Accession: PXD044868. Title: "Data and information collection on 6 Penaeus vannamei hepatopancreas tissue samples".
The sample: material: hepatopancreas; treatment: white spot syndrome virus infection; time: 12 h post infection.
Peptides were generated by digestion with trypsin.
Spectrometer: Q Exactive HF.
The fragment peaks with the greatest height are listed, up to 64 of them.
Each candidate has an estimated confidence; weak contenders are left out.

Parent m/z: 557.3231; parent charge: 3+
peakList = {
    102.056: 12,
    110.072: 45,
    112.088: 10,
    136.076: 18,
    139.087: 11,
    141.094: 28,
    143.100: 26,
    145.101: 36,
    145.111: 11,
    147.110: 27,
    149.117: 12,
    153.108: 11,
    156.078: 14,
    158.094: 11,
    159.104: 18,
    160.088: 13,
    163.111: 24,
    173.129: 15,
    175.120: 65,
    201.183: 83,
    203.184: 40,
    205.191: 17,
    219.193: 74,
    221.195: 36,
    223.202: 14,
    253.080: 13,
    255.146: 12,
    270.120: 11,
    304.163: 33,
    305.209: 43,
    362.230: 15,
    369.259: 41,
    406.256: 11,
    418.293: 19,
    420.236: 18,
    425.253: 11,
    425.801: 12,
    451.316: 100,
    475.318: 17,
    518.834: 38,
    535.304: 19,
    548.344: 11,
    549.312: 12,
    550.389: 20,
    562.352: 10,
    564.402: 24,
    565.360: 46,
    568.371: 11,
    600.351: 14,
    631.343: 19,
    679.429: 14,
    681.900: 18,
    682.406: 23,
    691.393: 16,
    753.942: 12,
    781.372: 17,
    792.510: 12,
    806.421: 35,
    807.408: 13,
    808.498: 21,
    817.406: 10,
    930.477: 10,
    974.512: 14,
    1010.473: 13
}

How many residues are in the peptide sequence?
Length: 10 residues.

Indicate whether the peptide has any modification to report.
Modified: yes (an iTRAQ 8-plex tag on the N-terminus and an iTRAQ 8-plex tag on K10).

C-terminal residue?
K, lysine.

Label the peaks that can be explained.
451.32 = y1 +K(itraq8), 565.36 = y2 +N, 362.23 = b1 +(itraq8)-G, 475.32 = b2 +L, 562.35 = b3 +S, 691.39 = b4 +E, 806.42 = b5 +D, 548.34 = y2-17, 974.51 = b7-18, 102.06 = imm. E

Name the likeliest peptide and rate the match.
(itraq8)-GLSEDVSINK(itraq8)
Certainty: 0.99

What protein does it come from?
116 kDa U5 small nuclear ribonucleoprotein component (C7M84_016050, A0A3R7LVZ6), residues 890 to 899.

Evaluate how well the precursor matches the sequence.
By calculation the m/z is 557.3242, which means an error of -2.0 ppm.